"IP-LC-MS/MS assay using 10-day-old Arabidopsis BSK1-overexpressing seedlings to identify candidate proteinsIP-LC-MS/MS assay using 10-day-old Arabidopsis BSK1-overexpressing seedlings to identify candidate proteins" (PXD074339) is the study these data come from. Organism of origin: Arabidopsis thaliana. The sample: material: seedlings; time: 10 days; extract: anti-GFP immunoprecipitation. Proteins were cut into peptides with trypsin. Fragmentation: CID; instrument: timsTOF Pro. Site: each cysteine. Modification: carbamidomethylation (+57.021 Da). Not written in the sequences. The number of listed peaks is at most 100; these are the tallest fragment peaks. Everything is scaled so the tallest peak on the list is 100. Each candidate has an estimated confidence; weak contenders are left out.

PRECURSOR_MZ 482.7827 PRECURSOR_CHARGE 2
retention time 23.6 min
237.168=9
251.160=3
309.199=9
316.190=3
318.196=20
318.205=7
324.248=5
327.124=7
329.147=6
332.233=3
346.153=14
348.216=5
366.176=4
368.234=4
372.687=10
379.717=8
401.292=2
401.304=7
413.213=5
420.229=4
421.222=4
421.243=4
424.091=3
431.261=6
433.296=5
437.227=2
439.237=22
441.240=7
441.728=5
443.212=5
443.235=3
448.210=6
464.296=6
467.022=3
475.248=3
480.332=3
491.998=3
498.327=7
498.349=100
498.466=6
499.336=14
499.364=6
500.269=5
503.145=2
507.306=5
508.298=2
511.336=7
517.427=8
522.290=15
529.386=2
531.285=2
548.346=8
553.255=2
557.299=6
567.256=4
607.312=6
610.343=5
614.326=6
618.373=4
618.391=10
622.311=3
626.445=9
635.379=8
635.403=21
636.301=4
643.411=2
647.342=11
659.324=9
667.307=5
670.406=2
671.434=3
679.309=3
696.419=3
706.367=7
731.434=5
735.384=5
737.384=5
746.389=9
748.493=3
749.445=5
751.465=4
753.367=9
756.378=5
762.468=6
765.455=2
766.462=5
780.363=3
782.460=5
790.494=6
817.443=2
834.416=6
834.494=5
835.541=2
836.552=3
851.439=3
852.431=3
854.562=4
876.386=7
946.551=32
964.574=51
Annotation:
m/z 498.349: y4
m/z 964.574: precursor
m/z 635.403: y5
m/z 318.205: y5^2
m/z 618.373: y5-17
m/z 480.332: y4-18
m/z 748.493: y6
m/z 401.292: y3
m/z 835.541: y7
Likeliest peptide: ESLHPILR (prob. 0.95)
Mods: none
Elemental formula: C43H73N13O12
Explained intensity: 26%
Bonds covered: 5 of 7
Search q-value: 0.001
Residues whose order the peaks leave open: I6-R8